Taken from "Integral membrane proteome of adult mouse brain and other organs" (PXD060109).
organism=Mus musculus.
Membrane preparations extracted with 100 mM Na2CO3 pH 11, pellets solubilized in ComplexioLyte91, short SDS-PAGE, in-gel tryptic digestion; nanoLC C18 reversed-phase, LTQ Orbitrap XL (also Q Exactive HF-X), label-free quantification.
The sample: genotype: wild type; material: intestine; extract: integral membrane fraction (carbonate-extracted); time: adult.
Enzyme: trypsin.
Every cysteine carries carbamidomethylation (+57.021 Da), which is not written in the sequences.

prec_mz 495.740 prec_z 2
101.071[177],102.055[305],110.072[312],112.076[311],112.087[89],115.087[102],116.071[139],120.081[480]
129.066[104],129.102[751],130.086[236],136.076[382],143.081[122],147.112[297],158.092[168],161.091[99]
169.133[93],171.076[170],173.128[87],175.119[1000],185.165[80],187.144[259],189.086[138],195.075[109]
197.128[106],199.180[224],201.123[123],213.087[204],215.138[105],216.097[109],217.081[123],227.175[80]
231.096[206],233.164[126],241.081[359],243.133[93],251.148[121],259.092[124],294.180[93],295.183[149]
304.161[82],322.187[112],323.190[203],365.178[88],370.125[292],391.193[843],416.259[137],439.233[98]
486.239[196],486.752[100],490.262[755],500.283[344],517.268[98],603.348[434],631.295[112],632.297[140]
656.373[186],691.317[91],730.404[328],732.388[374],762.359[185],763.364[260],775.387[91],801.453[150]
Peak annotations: [(175.119, "y1"), (304.161, "y2"), (391.193, "y3"), (490.262, "y4"), (603.348, "y5"), (732.388, "y6"), (259.092, "b2"), (158.092, "y1-17"), (241.081, "b2-18"), (370.125, "b3-18"), (102.055, "a1"), (231.096, "a2"), (112.087, "imm(R-17)")]
Potential peptides:
- EEELVSER, probability 99%
Modifications: none; Explained intensity: 36%; Backbone bonds with an ion: 6 of 7; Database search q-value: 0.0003; Protein's organism: Mus musculus; Observed mass: 989.465 Da; Stretches of unproven order: none